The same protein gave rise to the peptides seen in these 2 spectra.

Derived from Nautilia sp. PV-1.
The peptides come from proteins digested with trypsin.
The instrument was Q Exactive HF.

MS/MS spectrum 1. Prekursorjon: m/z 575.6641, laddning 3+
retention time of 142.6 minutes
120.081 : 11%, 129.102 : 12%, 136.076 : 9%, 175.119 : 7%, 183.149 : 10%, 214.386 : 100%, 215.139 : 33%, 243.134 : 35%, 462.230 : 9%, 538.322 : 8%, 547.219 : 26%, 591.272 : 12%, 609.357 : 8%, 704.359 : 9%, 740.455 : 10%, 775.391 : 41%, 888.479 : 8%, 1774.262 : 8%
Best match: LTVELIAPIALEEGTR
Confidence: 0.99
Peak identities:
- y1, 175.119
- b2, 215.139
- y4, 462.230
- b5-H2O, 538.322
- y5, 591.272
- y6, 704.359
- b7, 740.455
- y7, 775.391
- y8, 888.479

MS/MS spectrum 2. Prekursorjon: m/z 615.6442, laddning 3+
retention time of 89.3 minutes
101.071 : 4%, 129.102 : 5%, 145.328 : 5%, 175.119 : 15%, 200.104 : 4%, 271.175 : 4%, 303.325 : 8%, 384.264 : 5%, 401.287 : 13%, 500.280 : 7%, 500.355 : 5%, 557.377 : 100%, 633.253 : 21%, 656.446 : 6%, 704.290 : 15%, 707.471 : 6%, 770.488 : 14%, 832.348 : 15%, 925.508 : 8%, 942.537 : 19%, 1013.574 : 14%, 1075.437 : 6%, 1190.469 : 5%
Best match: KEMDEAQAGDNVGVLLR
Confidence: 0.99
Peak identities:
- immonium Q, 101.071
- y1, 175.119
- AQ internal, 200.104
- y2-NH3, 271.175
- y3-NH3, 384.264
- y3, 401.287
- y4, 500.355
- y5, 557.377
- b5, 633.253
- y6, 656.446
- b6, 704.290
- y7, 770.488
- b7, 832.348
- y9-NH3, 925.508
- y9, 942.537
- y10, 1013.574
- b10, 1075.437

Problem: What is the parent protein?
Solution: Elongation factor Tu (tuf, B9L7I8, Nautilia profundicola).

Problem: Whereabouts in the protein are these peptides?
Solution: KEMDEAQAGDNVGVLLR (269-285), LTVELIAPIALEEGTR (364-379).

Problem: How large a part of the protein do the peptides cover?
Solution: Sequence coverage is 8% (33 of 399 residues).